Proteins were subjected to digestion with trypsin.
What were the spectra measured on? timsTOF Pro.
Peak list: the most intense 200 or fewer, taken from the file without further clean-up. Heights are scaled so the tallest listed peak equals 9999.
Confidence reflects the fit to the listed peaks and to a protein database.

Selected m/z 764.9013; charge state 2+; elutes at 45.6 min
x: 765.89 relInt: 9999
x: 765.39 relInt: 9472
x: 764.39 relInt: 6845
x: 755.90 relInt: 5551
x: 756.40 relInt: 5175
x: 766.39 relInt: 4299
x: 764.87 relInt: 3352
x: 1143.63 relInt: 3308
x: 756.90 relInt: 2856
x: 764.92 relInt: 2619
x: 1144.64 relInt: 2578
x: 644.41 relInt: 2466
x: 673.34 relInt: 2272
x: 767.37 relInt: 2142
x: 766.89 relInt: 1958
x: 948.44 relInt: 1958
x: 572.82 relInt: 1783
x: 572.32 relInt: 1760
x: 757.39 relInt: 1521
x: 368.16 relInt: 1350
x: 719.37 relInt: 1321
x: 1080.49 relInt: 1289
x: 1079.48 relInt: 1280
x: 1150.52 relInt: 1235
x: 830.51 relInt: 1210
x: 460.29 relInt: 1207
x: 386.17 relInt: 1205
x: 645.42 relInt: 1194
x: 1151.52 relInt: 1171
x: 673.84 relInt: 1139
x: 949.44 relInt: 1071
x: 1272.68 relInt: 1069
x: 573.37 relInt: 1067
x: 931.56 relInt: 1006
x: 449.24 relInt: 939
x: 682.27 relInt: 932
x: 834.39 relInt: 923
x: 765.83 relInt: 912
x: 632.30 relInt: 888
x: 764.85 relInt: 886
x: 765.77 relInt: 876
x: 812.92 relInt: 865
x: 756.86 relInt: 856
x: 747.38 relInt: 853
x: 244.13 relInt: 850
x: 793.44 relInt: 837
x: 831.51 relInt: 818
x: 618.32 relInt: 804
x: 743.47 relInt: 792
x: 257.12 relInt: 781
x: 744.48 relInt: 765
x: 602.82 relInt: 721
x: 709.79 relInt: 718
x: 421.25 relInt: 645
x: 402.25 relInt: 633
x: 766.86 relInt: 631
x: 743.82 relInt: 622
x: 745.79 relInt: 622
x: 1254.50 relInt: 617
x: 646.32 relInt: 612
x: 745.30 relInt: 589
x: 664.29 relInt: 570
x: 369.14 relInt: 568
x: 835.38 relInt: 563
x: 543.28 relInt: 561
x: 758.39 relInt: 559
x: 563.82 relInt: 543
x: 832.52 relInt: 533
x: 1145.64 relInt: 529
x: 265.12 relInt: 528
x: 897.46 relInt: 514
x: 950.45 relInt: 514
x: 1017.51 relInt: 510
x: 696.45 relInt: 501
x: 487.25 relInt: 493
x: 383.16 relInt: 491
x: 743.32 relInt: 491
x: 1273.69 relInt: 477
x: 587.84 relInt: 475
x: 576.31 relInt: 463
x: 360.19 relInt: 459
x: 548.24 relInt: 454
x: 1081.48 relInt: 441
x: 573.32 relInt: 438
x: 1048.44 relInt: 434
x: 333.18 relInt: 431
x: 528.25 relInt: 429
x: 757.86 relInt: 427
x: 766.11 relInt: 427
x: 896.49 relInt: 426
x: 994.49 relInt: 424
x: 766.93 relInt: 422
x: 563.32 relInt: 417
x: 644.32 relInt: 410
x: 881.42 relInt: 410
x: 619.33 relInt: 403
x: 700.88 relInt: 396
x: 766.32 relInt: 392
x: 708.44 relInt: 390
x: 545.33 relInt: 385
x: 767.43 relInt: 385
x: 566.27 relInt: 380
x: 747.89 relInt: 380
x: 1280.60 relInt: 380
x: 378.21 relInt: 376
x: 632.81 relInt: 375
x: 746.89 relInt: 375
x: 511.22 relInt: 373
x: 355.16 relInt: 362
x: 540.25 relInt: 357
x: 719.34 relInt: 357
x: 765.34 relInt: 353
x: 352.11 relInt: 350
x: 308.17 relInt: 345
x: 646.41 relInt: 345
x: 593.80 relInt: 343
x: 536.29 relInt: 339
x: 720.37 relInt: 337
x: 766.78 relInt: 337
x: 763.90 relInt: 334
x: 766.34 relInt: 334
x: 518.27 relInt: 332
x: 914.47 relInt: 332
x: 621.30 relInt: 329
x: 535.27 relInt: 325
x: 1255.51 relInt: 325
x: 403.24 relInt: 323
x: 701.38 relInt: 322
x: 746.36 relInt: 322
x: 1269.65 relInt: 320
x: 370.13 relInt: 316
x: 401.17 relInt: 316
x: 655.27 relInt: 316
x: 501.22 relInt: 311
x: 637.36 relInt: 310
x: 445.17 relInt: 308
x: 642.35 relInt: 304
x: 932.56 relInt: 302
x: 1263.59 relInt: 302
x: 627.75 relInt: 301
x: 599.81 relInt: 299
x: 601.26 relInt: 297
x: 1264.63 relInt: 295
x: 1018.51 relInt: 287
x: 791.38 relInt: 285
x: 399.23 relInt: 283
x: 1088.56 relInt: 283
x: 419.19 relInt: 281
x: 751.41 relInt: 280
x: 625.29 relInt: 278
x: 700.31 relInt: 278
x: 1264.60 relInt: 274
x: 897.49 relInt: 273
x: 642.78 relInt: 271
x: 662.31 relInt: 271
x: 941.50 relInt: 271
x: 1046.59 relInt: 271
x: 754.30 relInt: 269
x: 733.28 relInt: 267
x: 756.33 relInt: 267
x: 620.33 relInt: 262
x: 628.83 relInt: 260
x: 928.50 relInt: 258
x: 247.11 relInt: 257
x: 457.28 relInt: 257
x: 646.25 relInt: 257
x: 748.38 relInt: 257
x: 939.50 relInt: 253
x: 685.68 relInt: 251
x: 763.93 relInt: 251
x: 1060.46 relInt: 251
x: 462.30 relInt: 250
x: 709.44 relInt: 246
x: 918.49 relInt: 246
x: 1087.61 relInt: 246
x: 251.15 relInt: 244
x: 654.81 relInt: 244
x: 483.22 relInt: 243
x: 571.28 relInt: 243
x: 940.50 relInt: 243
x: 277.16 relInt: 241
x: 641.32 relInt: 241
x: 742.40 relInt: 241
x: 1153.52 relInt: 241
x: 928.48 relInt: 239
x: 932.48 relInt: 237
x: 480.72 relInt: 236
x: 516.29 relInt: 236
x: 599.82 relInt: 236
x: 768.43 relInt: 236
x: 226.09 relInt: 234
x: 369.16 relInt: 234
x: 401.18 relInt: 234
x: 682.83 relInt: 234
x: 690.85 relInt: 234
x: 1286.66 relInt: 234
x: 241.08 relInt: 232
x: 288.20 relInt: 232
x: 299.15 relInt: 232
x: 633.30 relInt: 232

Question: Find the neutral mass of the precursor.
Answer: By the relation M = (m/z − 1.00728) × 2, M is 1527.788 Da.

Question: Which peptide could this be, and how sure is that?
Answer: QQEPDTSVAITAIR
Probability correct: 99%
Alternatives: nothing close

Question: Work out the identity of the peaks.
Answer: b2 = 257.12; internal QEP = 355.16; b3-H2O = 368.16; b3-NH3 = 369.14; b3-H2O 13C = 369.16; b3 = 386.17; internal PDTS = 401.17; y9-H2O²⁺ = 457.28; y4 = 460.29; b4 = 483.22; y11-H2O²⁺ = 563.32; y11-NH3²⁺ = 563.82; y11²⁺ = 572.32; y11²⁺ 13C = 572.82; y11²⁺ 13C2 = 573.32; y5 = 573.37; y6 = 644.41; y6 13C = 645.42; y6 13C2 = 646.41; b6-NH3 = 682.27; y13²⁺ = 700.88; y13²⁺ 13C = 701.38; y7 = 743.47; y7 13C = 744.48; precursor-H2O²⁺ = 755.90; precursor-H2O²⁺ 13C = 756.40; precursor-H2O²⁺ 13C2 = 756.90; y8 = 830.51; y8 13C = 831.51; y8 13C2 = 832.52; y9 = 931.56; y9 13C = 932.56; y10 = 1046.59; y11 = 1143.63; y11 13C = 1144.64; y11 13C2 = 1145.64; y12 = 1272.68; y12 13C = 1273.69

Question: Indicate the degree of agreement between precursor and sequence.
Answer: Calculated m/z 764.9019 implies an error of -0.8 ppm.

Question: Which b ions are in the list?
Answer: b2, b3 and b4.

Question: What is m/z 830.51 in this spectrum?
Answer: At m/z 830.51 the ion is y8, which denotes the last 8 residues (SVAITAIR), charge 1+.